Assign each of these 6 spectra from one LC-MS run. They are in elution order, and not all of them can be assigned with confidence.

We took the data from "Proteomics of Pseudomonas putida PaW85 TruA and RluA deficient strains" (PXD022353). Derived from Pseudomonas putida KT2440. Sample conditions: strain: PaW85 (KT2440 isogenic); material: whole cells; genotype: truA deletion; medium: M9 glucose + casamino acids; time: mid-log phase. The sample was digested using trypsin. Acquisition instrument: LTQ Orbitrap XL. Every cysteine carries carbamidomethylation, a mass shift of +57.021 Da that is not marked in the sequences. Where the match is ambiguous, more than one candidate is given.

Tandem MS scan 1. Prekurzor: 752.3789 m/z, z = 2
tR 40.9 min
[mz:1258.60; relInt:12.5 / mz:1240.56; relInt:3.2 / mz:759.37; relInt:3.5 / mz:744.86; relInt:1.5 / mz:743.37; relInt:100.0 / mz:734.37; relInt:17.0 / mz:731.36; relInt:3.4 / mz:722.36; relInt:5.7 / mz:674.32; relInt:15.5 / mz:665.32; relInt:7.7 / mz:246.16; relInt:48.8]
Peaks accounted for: no ion series assigned
Ranked matches: no confident match
Neutral mass: 1502.743 Da

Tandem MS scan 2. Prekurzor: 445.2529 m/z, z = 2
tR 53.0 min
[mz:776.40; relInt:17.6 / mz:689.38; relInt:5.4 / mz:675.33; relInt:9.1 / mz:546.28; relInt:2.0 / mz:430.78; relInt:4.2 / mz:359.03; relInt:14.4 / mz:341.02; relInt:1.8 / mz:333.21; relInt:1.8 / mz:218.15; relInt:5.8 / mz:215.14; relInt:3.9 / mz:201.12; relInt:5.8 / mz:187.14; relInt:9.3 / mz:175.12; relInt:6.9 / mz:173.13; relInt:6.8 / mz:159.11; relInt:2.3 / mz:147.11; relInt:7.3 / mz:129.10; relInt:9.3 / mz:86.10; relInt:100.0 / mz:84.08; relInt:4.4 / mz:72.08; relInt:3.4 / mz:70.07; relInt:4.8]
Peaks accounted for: y1 = 147.11, y3 = 333.21, y6 = 689.38, y7 = 776.40, b2 = 201.12, y1-H2O = 129.10, a2 = 173.13, immonium V = 72.08, immonium K-NH3 = 84.08, immonium L/I = 86.10
Ranked matches: {"ISDIQVSK": 0.70}
Neutral mass: 888.491 Da

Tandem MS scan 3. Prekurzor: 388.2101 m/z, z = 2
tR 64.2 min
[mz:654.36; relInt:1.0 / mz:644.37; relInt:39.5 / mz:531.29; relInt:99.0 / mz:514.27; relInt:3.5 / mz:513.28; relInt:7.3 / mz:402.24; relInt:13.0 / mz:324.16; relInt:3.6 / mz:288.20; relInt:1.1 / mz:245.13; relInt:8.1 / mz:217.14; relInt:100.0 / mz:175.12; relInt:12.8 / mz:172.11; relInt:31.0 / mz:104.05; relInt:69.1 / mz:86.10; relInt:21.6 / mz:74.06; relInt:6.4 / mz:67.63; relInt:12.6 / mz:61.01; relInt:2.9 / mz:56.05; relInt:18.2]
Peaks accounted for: y1 = 175.12, y4 = 402.24, y5 = 531.29, y6 = 644.37, b2 = 245.13, y5-H2O = 513.28, a2 = 217.14, immonium L/I = 86.10, immonium M = 104.05
Ranked matches: {"MLEGLGR": 0.85}
Formula: C32H58N10O10S
Theoretical neutral mass: 774.4058 Da
Neutral mass: 774.406 Da

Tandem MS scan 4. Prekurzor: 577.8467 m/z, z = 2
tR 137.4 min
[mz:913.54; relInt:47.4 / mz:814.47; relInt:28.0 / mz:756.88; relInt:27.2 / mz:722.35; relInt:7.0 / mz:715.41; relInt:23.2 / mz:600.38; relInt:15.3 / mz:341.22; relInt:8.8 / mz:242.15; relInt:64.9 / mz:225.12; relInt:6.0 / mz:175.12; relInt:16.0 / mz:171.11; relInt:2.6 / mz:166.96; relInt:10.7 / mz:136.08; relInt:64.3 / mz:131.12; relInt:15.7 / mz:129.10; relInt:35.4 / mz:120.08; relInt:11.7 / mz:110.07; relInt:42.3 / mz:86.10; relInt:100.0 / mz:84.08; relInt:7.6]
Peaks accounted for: y1 = 175.12, y6 = 600.38, y7 = 715.41, y8 = 814.47, y9 = 913.54, b2 = 242.15, b3 = 341.22, b2-NH3 = 225.12, int. GL = 171.11, immonium L/I = 86.10
Ranked matches: {"LQVVDAGLIAR": 0.90}
Formula: C51H91N15O15
Theoretical neutral mass: 1153.6819 Da
Protein's organism: Pseudomonas putida
Neutral mass: 1153.679 Da

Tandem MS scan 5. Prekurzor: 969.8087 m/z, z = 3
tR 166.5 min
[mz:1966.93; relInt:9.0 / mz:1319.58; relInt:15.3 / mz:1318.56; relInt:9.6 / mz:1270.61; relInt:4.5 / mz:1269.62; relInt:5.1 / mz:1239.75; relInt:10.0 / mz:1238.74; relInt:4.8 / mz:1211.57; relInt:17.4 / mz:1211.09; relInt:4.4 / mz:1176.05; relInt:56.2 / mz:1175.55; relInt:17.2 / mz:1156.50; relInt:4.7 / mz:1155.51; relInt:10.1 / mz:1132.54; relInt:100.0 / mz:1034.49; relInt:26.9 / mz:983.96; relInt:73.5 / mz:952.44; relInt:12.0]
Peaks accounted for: no ion series assigned
Ranked matches: no peptide assigned
Neutral mass: 2906.404 Da

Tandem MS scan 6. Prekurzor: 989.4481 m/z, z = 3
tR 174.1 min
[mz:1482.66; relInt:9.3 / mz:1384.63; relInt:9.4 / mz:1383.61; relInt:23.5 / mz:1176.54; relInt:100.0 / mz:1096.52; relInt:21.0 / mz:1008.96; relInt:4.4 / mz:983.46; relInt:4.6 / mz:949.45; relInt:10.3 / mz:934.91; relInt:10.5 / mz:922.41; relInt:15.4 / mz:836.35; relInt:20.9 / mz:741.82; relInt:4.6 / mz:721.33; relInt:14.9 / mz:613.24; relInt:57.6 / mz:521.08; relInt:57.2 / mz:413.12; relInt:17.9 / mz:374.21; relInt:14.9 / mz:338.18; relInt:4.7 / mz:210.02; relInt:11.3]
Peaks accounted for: y3 = 374.21, y6 = 721.33, y7 = 836.35, y24 2+ = 1383.61, b3 = 338.18, b5 = 613.24, b13 = 1482.66, b13 2+ = 741.82, int. HCD = 413.12
Ranked matches: {"VTHCDPRPEGGFEIGTEFTDMTDAQR": 0.90}
Formula: C124H188N36O45S2
Theoretical neutral mass: 2965.2971 Da
Protein's organism: Pseudomonas putida
Neutral mass: 2965.322 Da